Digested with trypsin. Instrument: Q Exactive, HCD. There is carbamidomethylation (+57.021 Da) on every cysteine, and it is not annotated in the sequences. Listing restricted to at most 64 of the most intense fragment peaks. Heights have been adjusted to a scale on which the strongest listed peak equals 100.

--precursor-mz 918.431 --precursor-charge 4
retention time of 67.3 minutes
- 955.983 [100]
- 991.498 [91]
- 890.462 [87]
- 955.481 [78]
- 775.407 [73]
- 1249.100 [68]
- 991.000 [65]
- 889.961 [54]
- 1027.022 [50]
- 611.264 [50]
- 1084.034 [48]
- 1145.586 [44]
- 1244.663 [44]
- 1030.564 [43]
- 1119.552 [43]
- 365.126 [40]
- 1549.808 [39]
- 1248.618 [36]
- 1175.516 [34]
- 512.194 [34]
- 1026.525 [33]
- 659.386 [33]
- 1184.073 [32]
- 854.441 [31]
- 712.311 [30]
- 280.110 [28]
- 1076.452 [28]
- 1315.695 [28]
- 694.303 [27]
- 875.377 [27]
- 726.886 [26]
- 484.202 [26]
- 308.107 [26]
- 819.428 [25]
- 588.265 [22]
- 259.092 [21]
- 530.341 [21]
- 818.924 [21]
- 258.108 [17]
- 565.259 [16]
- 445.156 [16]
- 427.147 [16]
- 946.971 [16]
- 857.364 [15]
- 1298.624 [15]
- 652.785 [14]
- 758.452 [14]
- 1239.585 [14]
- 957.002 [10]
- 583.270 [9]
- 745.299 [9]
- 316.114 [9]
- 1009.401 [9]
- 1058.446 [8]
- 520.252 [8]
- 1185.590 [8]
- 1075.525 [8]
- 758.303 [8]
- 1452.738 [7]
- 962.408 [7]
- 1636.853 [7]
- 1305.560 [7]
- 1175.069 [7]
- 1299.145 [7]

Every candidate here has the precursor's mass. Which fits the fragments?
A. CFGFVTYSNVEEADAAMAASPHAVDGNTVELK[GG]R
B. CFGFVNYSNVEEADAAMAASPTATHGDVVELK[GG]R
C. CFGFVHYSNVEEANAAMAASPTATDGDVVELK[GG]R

Answer: A

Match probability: 99%
Explained peaks:
- y17^2+i, 955.983
- y18^2+i, 991.498
- y16^2+i, 890.462
- y17^2, 955.481
- y13^2, 775.407
- y18^2, 991.000
- y16^2, 889.961
- y19^2+i, 1027.022
- b5, 611.264
- y20^2, 1084.034
- y9, 1145.586
- y10, 1244.663
- y8, 1030.564
- y21^2, 1119.552
- b3, 365.126
- y13, 1549.808
- b10, 1175.516
- b4, 512.194
- y19^2, 1026.525
- y4, 659.386
- y22^2, 1184.073
- y15^2, 854.441
- b6, 712.311
- a2, 280.110
- b9, 1076.452
- y11, 1315.695
- b6-H2O, 694.303
- b7, 875.377
- y12^2, 726.886
- a4, 484.202
- b2, 308.107
- y14^2+i, 819.428
- internal EE, 259.092
- y3, 530.341
- y14^2, 818.924
- internal ADA, 258.108
- internal EEAD, 445.156
- y17-NH3^2, 946.971
- b7-H2O, 857.364
- y5, 758.452
- y23-H2O^2, 1239.585
- a5, 583.270
- internal EAD, 316.114
- b9-H2O, 1058.446
- internal PHAVD, 520.252
- y20-NH3^2, 1075.525
- b8, 962.408
- y14, 1636.853
- y22-H2O^2, 1175.069